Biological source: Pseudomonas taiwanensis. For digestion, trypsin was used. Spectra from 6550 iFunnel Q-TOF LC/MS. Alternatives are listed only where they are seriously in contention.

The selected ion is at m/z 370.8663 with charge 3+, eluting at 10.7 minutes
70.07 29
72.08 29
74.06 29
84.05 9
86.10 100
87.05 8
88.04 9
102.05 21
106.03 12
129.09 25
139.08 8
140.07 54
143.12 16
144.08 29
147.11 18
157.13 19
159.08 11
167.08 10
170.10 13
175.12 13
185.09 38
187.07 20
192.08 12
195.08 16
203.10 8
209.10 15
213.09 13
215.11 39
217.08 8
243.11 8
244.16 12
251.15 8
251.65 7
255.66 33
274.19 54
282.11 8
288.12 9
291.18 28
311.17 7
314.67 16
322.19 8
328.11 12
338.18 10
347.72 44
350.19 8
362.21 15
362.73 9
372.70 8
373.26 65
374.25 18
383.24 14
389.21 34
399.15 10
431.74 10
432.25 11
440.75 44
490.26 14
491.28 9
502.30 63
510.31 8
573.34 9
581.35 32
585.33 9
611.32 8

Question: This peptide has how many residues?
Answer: 10 residues in total.

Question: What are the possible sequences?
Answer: ETDAIAHVVR (near certain)

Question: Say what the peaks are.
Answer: imm V = 72.08, imm T = 74.06, imm L/I = 86.10, imm D = 88.04, a1 = 102.05, internal DA-CO = 159.08, y1 = 175.12, internal DA = 187.07, a2 = 203.10, internal AH = 209.10, b2-H2O = 213.09, internal TD = 217.08, y4²⁺ = 255.66, y2 = 274.19, y5²⁺ = 291.18, internal IAH = 322.19, b3-H2O = 328.11, y6²⁺ = 347.72, y3 = 373.26, y7²⁺ = 383.24, b4-H2O = 399.15, y8²⁺ = 440.75, y9²⁺ = 491.28, y4 = 510.31, y5 = 581.35

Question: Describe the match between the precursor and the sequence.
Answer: Calculation gives m/z 370.8683, hence an error of -5.3 ppm.

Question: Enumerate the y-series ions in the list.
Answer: y1, y2, y3, y4, y5, y6, y7, y8 and y9.

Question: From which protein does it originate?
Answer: Ribosome-binding ATPase YchF (ychF, A0ABR6V7G6), residues 96 to 105.

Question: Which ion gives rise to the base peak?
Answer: m/z 86.10: imm L/I, the immonium ion of leucine or isoleucine.